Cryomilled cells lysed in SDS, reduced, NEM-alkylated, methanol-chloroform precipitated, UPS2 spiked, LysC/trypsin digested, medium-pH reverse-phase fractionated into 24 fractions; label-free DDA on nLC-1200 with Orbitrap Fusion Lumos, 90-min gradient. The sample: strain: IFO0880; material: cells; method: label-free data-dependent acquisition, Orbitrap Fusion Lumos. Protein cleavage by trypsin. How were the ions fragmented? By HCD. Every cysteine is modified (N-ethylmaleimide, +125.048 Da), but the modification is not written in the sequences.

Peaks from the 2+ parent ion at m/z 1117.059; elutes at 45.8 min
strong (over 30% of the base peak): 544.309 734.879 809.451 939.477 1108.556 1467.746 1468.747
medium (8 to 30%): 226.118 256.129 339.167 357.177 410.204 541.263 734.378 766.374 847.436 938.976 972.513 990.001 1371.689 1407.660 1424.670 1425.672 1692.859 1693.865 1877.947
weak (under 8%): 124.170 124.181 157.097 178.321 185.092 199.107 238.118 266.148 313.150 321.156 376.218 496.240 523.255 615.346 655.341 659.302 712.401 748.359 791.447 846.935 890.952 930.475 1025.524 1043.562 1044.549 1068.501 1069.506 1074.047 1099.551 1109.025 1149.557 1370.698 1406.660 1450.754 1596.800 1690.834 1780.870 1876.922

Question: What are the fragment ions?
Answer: {"y4": 376.218, "y6": 544.309, "y7": 615.346, "y8": 712.401, "y9": 809.451, "y10": 972.513, "y11": 1043.562, "y14": 1370.698, "y15": 1467.746, "y15^2+": 734.378, "y17": 1692.859, "y17^2+": 846.935, "y19^2+": 938.976, "b2": 185.092, "b3": 256.129, "b4": 357.177, "b6": 541.263, "b8": 766.374, "b14": 1424.670, "y9-H2O": 791.447, "b3-H2O": 238.118, "b4-H2O": 339.167, "b6-H2O": 523.255, "b8-H2O": 748.359, "b14-H2O": 1406.660, "a2": 157.097, "precursor-NH3^2+": 1108.556, "internal TP": 199.107, "internal PQ": 226.118, "internal PPA": 266.148, "internal SPQ": 313.150, "internal PSPQ": 410.204, "internal PPTEA": 496.240, "internal PPTEAY": 659.302, "b14-H2O isotope": 1407.660, "b14 isotope": 1425.672}

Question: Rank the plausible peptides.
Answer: SPATPSPQPPTEAYPPAPAGTAK
Match probability: 0.99